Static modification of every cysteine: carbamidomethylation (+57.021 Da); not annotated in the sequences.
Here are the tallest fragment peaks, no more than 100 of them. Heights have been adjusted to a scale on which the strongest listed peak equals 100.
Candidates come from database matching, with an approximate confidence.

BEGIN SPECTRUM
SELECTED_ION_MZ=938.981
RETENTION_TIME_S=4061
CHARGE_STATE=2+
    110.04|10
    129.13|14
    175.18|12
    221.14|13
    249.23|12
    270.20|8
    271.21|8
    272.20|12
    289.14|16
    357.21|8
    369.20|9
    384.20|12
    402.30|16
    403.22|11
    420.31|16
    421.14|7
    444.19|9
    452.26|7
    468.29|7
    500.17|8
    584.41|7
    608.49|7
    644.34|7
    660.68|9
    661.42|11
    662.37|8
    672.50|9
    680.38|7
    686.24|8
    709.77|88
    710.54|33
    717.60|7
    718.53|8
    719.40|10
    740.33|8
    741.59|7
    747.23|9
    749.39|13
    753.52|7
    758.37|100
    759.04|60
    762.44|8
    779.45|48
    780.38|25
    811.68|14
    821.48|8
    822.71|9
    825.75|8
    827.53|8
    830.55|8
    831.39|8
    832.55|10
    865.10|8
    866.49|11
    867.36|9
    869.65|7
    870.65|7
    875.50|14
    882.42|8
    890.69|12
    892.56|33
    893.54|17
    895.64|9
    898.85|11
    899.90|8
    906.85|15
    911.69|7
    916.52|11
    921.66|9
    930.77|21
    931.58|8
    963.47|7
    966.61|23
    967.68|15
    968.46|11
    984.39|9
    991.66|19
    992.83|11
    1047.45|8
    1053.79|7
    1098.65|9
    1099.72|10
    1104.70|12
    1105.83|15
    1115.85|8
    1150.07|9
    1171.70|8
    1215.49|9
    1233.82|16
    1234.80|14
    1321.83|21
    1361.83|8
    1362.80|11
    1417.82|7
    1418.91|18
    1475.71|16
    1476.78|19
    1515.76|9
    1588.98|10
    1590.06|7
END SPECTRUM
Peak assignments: 175.18 is y1 +R; 420.31 is y4 +ASS; 779.45 is y7 +PFD; 892.56 is y8 +L; 991.66 is y9 +V; 1104.70 is y10 +L; 1233.82 is y11 +E; 1361.83 is y12 +Q; 1475.71 is y13 +N; 1588.98 is y14 +I; 289.14 is b2 +CK; 402.30 is b3 +I; 644.34 is b5 +NQ; 1098.65 is b9; 762.44 is y7-17; 875.50 is y8-17; 608.49 is y11-18(2+); 271.21 is b2-18; 272.20 is b2-17; 384.20 is b3-18; 780.38 is y7+i; 893.54 is y8+i; 992.83 is y9+i; 1234.80 is y11+i; 1590.06 is y14+i
Candidate: CKINQELVLPFDASSR (secure)
Modifications: only the fixed ones; Molecular formula: C81H133N23O26S; Monoisotopic mass: 1875.9513 Da; Bond coverage: 10 of 15; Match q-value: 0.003; Source protein: Uncharacterized protein (TGME49_257300, S8GBP5); Protein positions: 610-625; Neutral mass: 1875.947 Da; Order taken from the database: C1-K2, P10-D12, A13-S15

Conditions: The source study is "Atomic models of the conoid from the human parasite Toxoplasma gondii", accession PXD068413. Organism of origin: Toxoplasma gondii. Protease used: trypsin. The measurements were made on Orbitrap Eclipse. Expect fragment mass errors of up to 0.5 m/z.